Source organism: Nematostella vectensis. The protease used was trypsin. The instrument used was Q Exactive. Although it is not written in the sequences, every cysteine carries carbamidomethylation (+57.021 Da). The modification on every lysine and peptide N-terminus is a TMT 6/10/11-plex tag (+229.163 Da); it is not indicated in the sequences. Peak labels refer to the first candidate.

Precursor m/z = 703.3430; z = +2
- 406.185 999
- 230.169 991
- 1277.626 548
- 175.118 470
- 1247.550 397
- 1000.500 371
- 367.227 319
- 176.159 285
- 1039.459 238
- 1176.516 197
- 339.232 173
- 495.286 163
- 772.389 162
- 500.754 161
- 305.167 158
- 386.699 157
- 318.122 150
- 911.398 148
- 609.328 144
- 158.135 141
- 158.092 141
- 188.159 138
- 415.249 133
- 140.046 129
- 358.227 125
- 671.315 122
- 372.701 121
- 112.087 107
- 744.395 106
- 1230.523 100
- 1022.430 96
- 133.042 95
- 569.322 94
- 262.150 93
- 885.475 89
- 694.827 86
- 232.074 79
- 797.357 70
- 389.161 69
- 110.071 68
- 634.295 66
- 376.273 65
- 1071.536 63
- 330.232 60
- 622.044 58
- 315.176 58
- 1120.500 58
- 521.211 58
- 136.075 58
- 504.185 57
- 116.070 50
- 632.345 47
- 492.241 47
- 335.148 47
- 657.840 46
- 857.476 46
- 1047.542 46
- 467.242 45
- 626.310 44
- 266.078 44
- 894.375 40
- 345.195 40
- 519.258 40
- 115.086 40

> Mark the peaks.
175.12 is y1+; 335.15 is y2+; 406.19 is y3+; 521.21 is y4+; 634.30 is y5+; 797.36 is y6+; 911.40 is y7+; 1039.46 is y8+; 367.23 is b1+; 495.29 is b2+; 609.33 is b3+; 772.39 is b4+; 386.70 is b4++; 885.48 is b5+; 1000.50 is b6+; 500.75 is b6++; 1071.54 is b7+; 158.09 is y1-NH3+; 318.12 is y2-NH3+; 389.16 is y3-NH3+; 504.19 is y4-NH3+; 894.38 is y7-NH3+; 1022.43 is y8-NH3+; 492.24 is b6-NH3++; 339.23 is a1+; 744.40 is a4+; 857.48 is a5+; 694.83 is precursor-NH3++; 232.07 is int(AC); 519.26 is int(QNYI); 110.07 is imm H; 112.09 is imm R-NH3; 133.04 is imm C(cam); 136.08 is imm Y; 230.17 is cleaved tag

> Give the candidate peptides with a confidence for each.
HQNYIDACR
Estimated probability: 99%